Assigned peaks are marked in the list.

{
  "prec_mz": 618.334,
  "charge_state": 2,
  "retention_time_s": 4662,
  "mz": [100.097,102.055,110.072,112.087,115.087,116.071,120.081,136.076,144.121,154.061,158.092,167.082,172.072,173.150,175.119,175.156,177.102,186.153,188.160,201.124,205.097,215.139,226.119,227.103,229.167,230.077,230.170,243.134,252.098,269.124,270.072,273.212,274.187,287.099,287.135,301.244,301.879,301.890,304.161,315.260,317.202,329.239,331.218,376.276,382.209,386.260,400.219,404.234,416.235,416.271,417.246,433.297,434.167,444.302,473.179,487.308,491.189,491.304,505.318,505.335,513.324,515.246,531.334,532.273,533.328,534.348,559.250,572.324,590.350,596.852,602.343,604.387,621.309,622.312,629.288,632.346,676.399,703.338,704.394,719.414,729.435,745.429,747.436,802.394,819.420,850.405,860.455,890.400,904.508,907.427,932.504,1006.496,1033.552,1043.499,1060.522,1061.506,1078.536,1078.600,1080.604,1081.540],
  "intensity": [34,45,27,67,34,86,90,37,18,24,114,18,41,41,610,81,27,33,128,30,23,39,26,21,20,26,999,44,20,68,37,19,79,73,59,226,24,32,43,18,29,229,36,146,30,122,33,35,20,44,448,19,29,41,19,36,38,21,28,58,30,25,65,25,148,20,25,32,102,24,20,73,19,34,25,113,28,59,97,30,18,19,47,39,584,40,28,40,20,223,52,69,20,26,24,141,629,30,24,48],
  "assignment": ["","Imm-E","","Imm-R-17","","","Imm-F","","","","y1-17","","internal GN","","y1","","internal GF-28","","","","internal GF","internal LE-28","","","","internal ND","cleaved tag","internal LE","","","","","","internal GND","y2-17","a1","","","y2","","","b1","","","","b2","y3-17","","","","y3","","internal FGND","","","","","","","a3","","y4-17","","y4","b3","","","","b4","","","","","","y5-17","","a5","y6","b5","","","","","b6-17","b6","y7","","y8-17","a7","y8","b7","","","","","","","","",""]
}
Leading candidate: (tmt)-VGFGNDLER
How sure: 0.99
PTMs: a TMT 6/10/11-plex tag on the N-terminus
Intensity explained: 61%
Cleavages seen: 8 of 8
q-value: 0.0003
Taxon: Mus musculus
Neutral mass: 1234.653 Da
Probable second peptide in the scan: (tmt)-SSLDLDK(tmt) (2+), giving 376.28 [y1] | 404.23 [b2] | 491.30 [y2] | 604.39 [y3] | 632.35 [b4] | 719.41 [y4] | 745.43 [b5] | 860.46 [b6]

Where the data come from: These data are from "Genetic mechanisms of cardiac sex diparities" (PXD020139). Organism(s): Mus musculus. Hearts lysed with or without subcellular fractionation, reduced (TCEP), alkylated (CAM), methanol/chloroform precipitated, trypsin digested, TMT 10-plex labelled (adult) or label-free (e9.5), StageTip or high-pH reversed-phase fractionated into 10 fractions, LC-MS/MS on Q Exactive HF. Recorded for this sample: material: heart; mixed conditions: sexes and strains or genotypes in one TMT set; fraction: 3. Digestion: trypsin. Spectra from Q Exactive HF, fragmentation method HCD.